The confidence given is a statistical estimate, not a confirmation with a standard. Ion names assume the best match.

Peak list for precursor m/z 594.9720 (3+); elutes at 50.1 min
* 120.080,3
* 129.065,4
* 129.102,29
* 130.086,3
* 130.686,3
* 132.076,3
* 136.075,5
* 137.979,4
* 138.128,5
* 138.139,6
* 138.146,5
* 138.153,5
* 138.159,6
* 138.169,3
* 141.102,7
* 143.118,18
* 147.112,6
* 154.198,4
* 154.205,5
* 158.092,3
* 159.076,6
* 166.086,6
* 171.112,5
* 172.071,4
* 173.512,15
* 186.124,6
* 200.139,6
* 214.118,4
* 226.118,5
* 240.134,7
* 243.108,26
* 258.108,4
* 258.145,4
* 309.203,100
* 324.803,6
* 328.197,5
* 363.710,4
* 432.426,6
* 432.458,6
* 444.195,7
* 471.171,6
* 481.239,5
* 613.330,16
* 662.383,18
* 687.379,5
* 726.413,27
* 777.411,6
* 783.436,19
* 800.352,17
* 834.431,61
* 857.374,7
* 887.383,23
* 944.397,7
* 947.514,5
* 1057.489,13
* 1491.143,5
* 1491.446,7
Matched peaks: 147.112 is y1, 800.352 is y8, 887.383 is y9, 444.195 is y9^2, 1057.489 is y11, 200.139 is b2, 328.197 is b4, 613.330 is b6, 726.413 is b7, 363.710 is b7^2, 783.436 is b8, 129.102 is y1-H2O, 130.086 is y1-NH3, 240.134 is b3-NH3, 120.080 is b3-H2O^2, 258.108 is int(DAA), 258.145 is int(GIS)
Best candidate: KAGAE[Carbamidomethyl]VIGISGDDAASHK
Chance of being right: 40%
Not ruled out: none

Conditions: The sample under study is from Triticum aestivum. Sample details: material: leaf. The protease used was trypsin. Measured on Orbitrap Fusion.